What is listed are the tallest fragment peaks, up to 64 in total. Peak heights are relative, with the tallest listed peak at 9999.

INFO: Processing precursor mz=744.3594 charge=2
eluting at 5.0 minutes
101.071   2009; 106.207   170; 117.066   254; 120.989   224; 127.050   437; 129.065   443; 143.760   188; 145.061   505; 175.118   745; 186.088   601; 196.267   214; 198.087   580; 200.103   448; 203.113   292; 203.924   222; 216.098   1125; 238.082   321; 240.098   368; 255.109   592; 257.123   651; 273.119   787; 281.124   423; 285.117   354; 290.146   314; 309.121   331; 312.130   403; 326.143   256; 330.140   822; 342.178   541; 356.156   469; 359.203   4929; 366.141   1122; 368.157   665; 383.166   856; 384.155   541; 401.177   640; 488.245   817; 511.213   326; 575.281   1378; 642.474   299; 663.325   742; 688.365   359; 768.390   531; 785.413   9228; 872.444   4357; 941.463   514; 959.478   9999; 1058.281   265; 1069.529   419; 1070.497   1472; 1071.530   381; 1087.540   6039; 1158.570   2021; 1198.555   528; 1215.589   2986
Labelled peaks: y1+ +R = 175.118, y3+ +PS = 359.203, y4+ +E = 488.245, y5+ +S = 575.281, y6+ +L = 688.365, y7+ +P = 785.413, y8+ +S = 872.444, y9+ +S = 959.478, y10+ +Q = 1087.540, y11+ +A = 1158.570, y12+ +G = 1215.589, b2+ +GS = 145.061, b3+ +Q = 273.119, b4+ +G = 330.140, b5+ +A = 401.177, y3-NH3+ = 342.178, y7-NH3+ = 768.390, y9-H2O+ = 941.463, y10-H2O+ = 1069.529, y13-H2O++ = 663.325, b2-H2O+ = 127.050, b3-H2O+ = 255.109, b4-H2O+ = 312.130, b5-H2O+ = 383.166, b5-NH3+ = 384.155, a2+ = 117.066, int(GA) = 129.065, int(QG) = 186.088, int(SQ-H2O) = 198.087, int(AQ) = 200.103, int(SQ) = 216.098, int(QGA) = 257.123, imm(Q) = 101.071
Possible identities:
* GSQGAQSSPLSEPSR | 99%
Mods: none
Elemental formula: C59H98N20O25
Calculated mass: 1486.7012 Da
Share of listed intensity explained: 86%
Backbone bonds with an ion: 12 of 14
Measured neutral mass: 1486.704 Da
Order not shown by the fragments: G1-S2, P13-S14

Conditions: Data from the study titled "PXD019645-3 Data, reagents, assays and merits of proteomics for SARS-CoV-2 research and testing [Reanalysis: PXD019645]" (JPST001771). The sample: material: cells. The enzyme used for digestion was trypsin. MS instrument: Orbitrap Fusion Lumos.